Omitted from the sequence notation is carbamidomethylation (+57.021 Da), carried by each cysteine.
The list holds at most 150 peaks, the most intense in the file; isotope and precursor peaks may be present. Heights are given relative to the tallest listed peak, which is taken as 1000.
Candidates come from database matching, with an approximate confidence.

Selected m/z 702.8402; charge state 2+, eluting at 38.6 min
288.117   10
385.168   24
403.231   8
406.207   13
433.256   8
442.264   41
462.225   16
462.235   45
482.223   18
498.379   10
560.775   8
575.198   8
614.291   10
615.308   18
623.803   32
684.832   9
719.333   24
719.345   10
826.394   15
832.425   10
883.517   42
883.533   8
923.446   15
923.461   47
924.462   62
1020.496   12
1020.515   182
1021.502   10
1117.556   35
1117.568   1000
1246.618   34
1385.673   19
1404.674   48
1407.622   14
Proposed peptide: SAEPPPPNPDEVR
Posterior probability: 0.99
Modifications: none
Theoretical neutral mass: 1403.6681 Da
Precursor mass error: -1.6 ppm
Bond coverage: 7 of 12
Precursor neutral mass: 1403.666 Da
Order not fixed by the main ion series: S1-A2, P7-N8, P9-D10, E11-R13
Annotated peaks: 288.117 = b3, 385.168 = b4, 403.231 = y3, 406.207 = internal-PPPN, 462.235 = y8^2+, 482.223 = b5, 615.308 = y5, 623.803 = y11^2+, 826.394 = y7, 923.461 = y8, 1020.515 = y9, 1117.568 = y10, 1246.618 = y11, 1404.674 = p

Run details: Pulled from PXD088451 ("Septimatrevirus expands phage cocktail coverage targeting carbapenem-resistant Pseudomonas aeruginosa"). Digest: trypsin. Data were collected on timsTOF HT.